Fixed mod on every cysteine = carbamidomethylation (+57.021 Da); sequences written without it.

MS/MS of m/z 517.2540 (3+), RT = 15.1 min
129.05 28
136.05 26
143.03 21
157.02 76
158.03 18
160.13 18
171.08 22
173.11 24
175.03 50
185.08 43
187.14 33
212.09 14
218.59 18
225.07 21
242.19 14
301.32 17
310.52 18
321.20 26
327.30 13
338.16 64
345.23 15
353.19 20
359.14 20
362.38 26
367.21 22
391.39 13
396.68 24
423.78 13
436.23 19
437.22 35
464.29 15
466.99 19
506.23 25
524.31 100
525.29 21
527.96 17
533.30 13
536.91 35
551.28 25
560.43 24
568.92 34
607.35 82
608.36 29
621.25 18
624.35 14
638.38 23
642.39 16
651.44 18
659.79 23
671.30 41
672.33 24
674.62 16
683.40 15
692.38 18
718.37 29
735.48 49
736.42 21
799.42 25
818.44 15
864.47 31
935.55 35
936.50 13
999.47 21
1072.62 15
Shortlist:
- SPTQHSLQM[+15.9949]SVYR, probability 0.99
PTMs: oxidation on M9
Molecular formula: C65H104N20O22S
Theoretical neutral mass: 1548.7355 Da
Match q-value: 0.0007
Measured neutral mass: 1548.740 Da
Residues whose order the peaks leave open: S1-P2, T3-Q4
Peak assignments:
129.05 28 ?
136.05 26 Imm-Y
143.03 21 ?
157.02 76 a2+ or y1-H2O+
158.03 18 ?
160.13 18 ?
171.08 22 ?
173.11 24 ?
175.03 50 y1+
185.08 43 b2+
187.14 33 ?
212.09 14 ?
218.59 18 ?
225.07 21 ?
242.19 14 ?
301.32 17 ?
310.52 18 ?
321.20 26 ?
327.30 13 ?
338.16 64 y2+
345.23 15 ?
353.19 20 ?
359.14 20 ?
362.38 26 ?
367.21 22 b7-H2O++
391.39 13 ?
396.68 24 ?
423.78 13 ?
436.23 19 ?
437.22 35 y3+
464.29 15 ?
466.99 19 ?
506.23 25 y4-H2O+
524.31 100 y4+
525.29 21 y4+ isotope
527.96 17 ?
533.30 13 b5-H2O+
536.91 35 ?
551.28 25 b5+
560.43 24 ?
568.92 34 y9++
607.35 82 ?
608.36 29 ?
621.25 18 ?
624.35 14 ?
638.38 23 b6+
642.39 16 ?
651.44 18 ?
659.79 23 ?
671.30 41 y5+
672.33 24 ?
674.62 16 ?
683.40 15 y11++
692.38 18 ?
718.37 29 ?
735.48 49 ?
736.42 21 ?
799.42 25 y6+
818.44 15 ?
864.47 31 ?
935.55 35 ?
936.50 13 ?
999.47 21 y8+
1072.62 15 ?

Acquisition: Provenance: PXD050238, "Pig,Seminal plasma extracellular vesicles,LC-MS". The sample derives from Sus scrofa domesticus. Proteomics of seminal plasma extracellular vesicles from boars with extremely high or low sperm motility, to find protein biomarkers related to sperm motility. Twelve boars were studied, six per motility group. Recorded for this sample: strain: Yorkshire; material: seminal plasma extracellular vesicles; extract: ultracentrifugation-isolated vesicles, urea lysis, FASP trypsin digest. The peptides come from proteins digested with trypsin. Acquisition details: instrument Orbitrap Fusion, fragmentation HCD. Fragments were measured at unit resolution, so match them within 0.5 m/z.